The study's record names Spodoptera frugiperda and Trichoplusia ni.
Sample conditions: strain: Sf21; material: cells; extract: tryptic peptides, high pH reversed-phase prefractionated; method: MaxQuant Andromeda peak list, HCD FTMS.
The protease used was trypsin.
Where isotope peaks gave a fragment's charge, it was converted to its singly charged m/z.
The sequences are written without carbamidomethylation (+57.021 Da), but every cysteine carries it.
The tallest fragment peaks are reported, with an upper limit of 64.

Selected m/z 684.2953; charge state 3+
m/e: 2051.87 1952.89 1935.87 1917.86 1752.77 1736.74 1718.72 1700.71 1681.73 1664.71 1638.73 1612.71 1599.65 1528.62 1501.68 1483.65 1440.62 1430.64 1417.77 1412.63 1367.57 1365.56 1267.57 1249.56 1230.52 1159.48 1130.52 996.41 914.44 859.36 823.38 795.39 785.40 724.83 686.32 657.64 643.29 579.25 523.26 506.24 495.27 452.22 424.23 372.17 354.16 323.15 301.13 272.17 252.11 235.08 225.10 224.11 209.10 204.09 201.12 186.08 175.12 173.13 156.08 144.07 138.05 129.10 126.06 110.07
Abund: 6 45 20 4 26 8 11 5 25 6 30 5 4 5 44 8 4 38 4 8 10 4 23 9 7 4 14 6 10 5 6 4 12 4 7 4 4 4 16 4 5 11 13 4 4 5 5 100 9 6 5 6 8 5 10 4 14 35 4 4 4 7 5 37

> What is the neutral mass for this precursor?
2049.864 Da, found by subtracting 1.00728 from the m/z and multiplying the difference by 3.

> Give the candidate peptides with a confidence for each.
SLNHAYHSEEGSGSRS[Phospho]PR
Confidence: probable, 90%
Also possible: SLNHAYHSEEGSGS[Phospho]RSPR, outside chance, 5%
The fragments leave the site open.

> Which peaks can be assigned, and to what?
immonium H (110.07); a2 (173.13); y1 (175.12); b2 (201.12); internal-HA (209.10); internal-NH-CO (224.11); internal-HS (225.10); internal-NH (252.11); y2 (272.17); internal-YH (301.13); internal-NHA (323.15); internal-HAY (372.17); a4 (424.23); b4 (452.22); a5 (495.27); b5-NH3 (506.24); b5 (523.26); b6 (686.32); y8-H3PO4 (785.40); a7 (795.39); b7 (823.38); y9-H3PO4 (914.44); y11-H3PO4 (1130.52); y12-H3PO4 (1267.57); y12 (1365.56); y13-H3PO4 (1430.64); y14-H3PO4 (1501.68); y13 (1528.62); y14 (1599.65); b15 (1612.71); y15-H3PO4 (1638.73); b16-H3PO4 (1681.73); y16-H3PO4 (1752.77)